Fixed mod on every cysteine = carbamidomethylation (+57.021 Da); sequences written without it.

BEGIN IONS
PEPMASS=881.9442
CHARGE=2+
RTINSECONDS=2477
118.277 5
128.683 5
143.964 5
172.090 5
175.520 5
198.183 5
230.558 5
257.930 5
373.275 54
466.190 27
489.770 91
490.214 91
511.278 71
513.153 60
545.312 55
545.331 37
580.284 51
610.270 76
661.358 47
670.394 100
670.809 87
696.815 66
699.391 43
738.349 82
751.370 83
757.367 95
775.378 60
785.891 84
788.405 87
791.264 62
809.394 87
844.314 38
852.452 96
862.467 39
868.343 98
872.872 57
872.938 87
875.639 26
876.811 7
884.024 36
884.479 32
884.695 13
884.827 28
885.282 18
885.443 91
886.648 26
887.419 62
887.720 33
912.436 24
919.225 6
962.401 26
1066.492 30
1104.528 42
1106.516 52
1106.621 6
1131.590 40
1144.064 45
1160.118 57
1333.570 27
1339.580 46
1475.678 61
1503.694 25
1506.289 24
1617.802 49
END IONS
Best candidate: RGPCIIYNEDN(deam)GIIK
Conf.: 0.60
Next best: RGPCIIYN(deam)EDNGIIK [0.30]
Protein match: Large ribosomal subunit protein uL4 (RPL4, P36578)
Taxon: Homo sapiens
Fragment ions (first sequence): 373.275: y3+, 545.331: y5+, 775.378: y13++, 872.938: parent-H2O++, 885.443: y8-H2O+, 1066.492: y9+, 1333.570: b11+, 1475.678: a13+, 1503.694: b13+

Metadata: The sample comes from Homo sapiens. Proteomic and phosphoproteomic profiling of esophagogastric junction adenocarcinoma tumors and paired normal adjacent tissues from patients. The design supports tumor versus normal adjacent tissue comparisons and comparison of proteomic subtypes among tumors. Conditions of this sample: material: esophagogastric junction tissue. Digestion: trypsin. Mass spectrometer: autoflex.